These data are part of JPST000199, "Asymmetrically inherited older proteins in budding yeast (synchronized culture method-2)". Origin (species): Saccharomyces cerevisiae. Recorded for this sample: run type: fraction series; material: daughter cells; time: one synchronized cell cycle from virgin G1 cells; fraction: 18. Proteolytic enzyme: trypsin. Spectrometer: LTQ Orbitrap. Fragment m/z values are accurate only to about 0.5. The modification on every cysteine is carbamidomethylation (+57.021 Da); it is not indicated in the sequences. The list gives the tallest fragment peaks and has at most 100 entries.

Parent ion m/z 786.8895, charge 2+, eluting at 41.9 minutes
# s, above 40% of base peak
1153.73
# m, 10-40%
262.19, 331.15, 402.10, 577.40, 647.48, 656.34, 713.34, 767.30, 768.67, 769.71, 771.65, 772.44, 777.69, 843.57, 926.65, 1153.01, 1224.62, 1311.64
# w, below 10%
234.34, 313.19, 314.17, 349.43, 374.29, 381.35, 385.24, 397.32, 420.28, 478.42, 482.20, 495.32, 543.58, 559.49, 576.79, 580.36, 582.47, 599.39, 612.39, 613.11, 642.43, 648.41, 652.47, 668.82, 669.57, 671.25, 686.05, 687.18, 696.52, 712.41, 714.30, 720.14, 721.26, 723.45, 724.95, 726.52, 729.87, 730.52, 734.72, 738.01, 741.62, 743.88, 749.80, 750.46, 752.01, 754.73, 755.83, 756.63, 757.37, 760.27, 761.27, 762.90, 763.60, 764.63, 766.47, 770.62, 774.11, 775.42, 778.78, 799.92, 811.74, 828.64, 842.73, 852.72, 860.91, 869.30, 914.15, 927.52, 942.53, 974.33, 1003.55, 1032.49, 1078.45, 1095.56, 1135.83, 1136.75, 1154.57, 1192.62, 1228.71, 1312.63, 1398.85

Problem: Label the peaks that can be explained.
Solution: 381.35 y3 +SLR[+6.0201]; 495.32 y4 +N; 582.47 y5 +S; 669.57 y6 +S; 756.63 y7 +S; 843.57 y8 +S; 942.53 y9 +V; 1153.73 y11 +PN; 577.40 y11^2+; 1224.62 y12 +A; 613.11 y12^2+; 1311.64 y13 +S; 656.34 y13^2+; 262.19 b2 +NF; 349.43 b3 +S; 420.28 b4 +A; 730.52 b7 +PNV; 1078.45 b11; 1192.62 b12 +N; 478.42 y4-NH3; 652.47 y6-NH3; 1135.83 y11-H2O; 1136.75 y11-NH3; 647.48 y13-H2O^2+; 331.15 b3-H2O; 712.41 b7-H2O; 713.34 b7-NH3; 234.34 a2; 1154.57 y11 isotope; 1312.63 y13 isotope

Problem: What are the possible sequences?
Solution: NFSAPNVSSSSNSLR[+6.0201] - almost certain

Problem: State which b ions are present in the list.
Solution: b2, b3, b4, b7, b11 and b12.